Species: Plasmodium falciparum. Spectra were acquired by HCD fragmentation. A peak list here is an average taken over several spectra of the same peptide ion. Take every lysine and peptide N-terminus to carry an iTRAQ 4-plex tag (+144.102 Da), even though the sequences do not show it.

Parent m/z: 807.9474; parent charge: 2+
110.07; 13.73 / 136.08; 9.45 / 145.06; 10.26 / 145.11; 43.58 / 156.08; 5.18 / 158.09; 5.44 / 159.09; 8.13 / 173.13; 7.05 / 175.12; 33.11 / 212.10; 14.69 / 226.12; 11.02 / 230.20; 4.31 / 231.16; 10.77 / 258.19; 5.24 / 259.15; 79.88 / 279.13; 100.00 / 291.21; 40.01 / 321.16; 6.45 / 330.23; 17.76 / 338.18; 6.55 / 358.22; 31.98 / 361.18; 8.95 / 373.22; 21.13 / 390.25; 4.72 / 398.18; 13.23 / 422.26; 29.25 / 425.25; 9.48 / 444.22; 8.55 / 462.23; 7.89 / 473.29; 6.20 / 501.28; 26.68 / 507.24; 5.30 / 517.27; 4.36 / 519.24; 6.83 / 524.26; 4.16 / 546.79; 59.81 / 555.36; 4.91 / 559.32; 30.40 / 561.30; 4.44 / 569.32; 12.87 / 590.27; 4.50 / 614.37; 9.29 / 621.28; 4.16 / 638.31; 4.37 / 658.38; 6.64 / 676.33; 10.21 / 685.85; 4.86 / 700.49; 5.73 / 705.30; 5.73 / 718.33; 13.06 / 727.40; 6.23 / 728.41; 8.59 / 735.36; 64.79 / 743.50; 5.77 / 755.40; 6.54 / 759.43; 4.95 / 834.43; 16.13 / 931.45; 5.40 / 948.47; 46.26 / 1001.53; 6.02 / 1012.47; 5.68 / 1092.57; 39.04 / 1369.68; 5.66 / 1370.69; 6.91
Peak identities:
291.21	y1+ +K
422.26	y2+ +M
559.32	y3+ +H
658.38	y4+ +V
759.43	y5+ +T
1001.53	y7+ +NQ
258.19	b1+ +I
373.22	b2+ +D
501.28	b3+ +Q
614.37	b4+ +I
728.41	b5+ +N
230.20	a1+
473.29	a3+
338.18	internal-TVH
110.07	immonium H
145.11	whole tag
Possible peptides:
- IDQINQTVHMK (high)
Modified residues: only the fixed ones
Chemical formula: C64[13C]6H119N19[15N]2O20S
Intensity explained: 25%
Cleavages seen: 10 of 10
Order not fixed by the main ion series: none